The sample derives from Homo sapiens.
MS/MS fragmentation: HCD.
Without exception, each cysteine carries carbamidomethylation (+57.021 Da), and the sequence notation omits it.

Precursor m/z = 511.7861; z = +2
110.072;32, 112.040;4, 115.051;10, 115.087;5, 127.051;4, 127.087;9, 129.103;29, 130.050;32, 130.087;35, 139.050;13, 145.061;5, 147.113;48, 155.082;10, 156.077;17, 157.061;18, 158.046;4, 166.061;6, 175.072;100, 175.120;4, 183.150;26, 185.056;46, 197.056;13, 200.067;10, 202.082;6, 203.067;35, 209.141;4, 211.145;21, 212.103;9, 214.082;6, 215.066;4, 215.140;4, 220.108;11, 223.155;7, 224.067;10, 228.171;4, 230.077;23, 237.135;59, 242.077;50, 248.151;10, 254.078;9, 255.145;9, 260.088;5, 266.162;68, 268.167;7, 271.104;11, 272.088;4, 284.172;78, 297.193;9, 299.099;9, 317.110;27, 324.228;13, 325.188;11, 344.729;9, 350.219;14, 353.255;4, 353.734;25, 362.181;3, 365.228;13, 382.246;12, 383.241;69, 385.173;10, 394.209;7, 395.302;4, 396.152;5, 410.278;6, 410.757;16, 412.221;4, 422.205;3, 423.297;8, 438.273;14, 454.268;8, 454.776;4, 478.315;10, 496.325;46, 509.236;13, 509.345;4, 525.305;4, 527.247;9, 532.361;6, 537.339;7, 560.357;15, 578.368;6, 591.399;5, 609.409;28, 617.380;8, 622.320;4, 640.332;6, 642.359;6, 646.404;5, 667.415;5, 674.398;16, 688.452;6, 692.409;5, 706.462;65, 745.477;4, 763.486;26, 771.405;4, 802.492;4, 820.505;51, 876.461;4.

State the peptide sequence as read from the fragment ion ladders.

Neutral precursor mass: 1021.558 Da, from m/z 511.7861 at charge 2+.

From the C-terminus, the y series, with water plus one proton (19.018) as its origin:
y1 147.113: +128.095 = K
y2 284.172: +137.059 = H
y3 383.241: +99.069 = V
y4 496.325: +113.084 = L/I
y5 609.409: +113.084 = L/I
y6 706.462: +97.053 = P
y7 763.486: +57.024 = G
y8 820.505: +57.019 = G
How far from the last y ion to MH+? 202.06 = a gap consistent with A + M, or D + S

b ladder from the N-terminus, baseline proton = 1.007:
b2 203.067: +202.060 = a gap consistent with A + M, or D + S
b3 260.088: +57.021 = G
b4 317.110: +57.022 = G
b6 527.247: +210.137 = a gap consistent with L/I + P
b7 640.332: +113.085 = L/I
b9 876.461: +236.129 = a gap consistent with H + V
Remainder from the last b ion to MH+ minus water: 128.09 = K

What the steps support is [202.060 Da]GGPLLVHK; they leave the rest open. L stands for leucine or isoleucine, which have the same mass.

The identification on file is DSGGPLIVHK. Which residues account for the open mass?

The gap of 202.060 is DS, calculated 202.059.
Its calculated mass is 1021.556 Da, and the precursor gives 1021.558.

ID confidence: very strong, 99%
Interpreted peaks: [(147.113, "y1"), (284.172, "y2"), (383.241, "y3"), (496.325, "y4"), (609.409, "y5"), (706.462, "y6"), (353.734, "y6++"), (763.486, "y7"), (382.246, "y7++"), (820.505, "y8"), (410.757, "y8++"), (454.268, "y9++"), (203.067, "b2"), (260.088, "b3"), (317.110, "b4"), (527.247, "b6"), (640.332, "b7"), (876.461, "b9"), (129.103, "y1-H2O"), (130.087, "y1-NH3"), (266.162, "y2-H2O"), (365.228, "y3-H2O"), (478.315, "y4-H2O"), (185.056, "b2-H2O"), (242.077, "b3-H2O"), (299.099, "b4-H2O"), (396.152, "b5-H2O"), (509.236, "b6-H2O"), (622.320, "b7-H2O"), (175.072, "a2"), (115.051, "int. GG"), (127.051, "int. SG-H2O"), (127.087, "int. GP-CO"), (145.061, "int. SG"), (155.082, "int. GP"), (183.150, "int. PL-CO"), (202.082, "int. SGG"), (209.141, "int. VH-CO"), (211.145, "int. PL"), (212.103, "int. GGP"), (237.135, "int. VH"), (268.167, "int. GPL"), (324.228, "int. PLI"), (325.188, "int. GGPL"), (350.219, "int. IVH"), (423.297, "int. PLIV"), (560.357, "int. PLIVH"), (110.072, "imm H")]